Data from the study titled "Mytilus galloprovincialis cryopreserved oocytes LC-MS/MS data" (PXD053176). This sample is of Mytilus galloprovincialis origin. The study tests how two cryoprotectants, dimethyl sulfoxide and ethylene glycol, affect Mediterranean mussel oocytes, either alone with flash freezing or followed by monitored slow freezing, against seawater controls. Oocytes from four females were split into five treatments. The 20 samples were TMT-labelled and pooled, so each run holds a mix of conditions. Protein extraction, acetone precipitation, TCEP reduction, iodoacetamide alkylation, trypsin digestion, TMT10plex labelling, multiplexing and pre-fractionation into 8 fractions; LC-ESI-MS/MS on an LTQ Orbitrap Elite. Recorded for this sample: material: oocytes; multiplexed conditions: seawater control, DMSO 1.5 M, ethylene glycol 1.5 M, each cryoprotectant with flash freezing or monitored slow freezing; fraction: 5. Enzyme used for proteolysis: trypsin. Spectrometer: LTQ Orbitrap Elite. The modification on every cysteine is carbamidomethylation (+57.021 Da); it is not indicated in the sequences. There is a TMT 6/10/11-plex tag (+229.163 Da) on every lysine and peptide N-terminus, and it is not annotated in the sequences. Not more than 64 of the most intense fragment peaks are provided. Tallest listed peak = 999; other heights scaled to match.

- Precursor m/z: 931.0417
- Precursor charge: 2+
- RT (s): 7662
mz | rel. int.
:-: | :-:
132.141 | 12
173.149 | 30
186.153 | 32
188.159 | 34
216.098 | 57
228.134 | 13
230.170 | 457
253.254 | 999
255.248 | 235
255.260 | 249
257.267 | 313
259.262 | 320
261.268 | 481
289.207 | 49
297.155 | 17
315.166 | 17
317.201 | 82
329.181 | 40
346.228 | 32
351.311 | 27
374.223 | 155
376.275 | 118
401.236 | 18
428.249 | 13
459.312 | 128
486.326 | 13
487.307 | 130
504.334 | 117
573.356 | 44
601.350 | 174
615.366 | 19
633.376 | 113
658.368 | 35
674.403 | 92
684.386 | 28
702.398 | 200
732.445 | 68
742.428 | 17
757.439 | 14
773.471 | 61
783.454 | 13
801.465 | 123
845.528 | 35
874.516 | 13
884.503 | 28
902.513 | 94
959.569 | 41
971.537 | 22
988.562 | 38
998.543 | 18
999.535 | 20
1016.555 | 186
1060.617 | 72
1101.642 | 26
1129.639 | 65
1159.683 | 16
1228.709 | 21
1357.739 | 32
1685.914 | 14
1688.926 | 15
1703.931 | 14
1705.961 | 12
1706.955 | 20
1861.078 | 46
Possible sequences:
1) SGINTVTNLVEQK | high
Calculated mass: 1860.0722 Da | Share of listed intensity explained: 51% | Cleavages seen: 12 of 12 | Protein's organism: Mytilus galloprovincialis | Neutral mass: 1860.069 Da
Peak identities: 230.170: cleaved tag | 289.207: a1 | 297.155: int(NTV-H2O) | 315.166: int(NTV) | 317.201: b1 | 329.181: int(INT) | 346.228: a2 | 374.223: b2 | 376.275: y1 | 428.249: int(INTV) | 459.312: a3 | 486.326: y2-H2O | 487.307: b3 | 504.334: y2 | 573.356: a4 | 601.350: b4 | 615.366: y3-H2O | 633.376: y3 | 674.403: a5 | 684.386: b5-H2O | 702.398: b5 | 732.445: y4 | 773.471: a6 | 783.454: b6-H2O | 801.465: b6 | 845.528: y5 | 874.516: a7 | 884.503: b7-H2O | 902.513: b7 | 959.569: y6 | 988.562: a8 | 998.543: b8-H2O | 999.535: b8-NH3 | 1016.555: b8 | 1060.617: y7 | 1101.642: a9 | 1129.639: b9 | 1159.683: y8 | 1228.709: b10 | 1357.739: b11 | 1861.078: precursor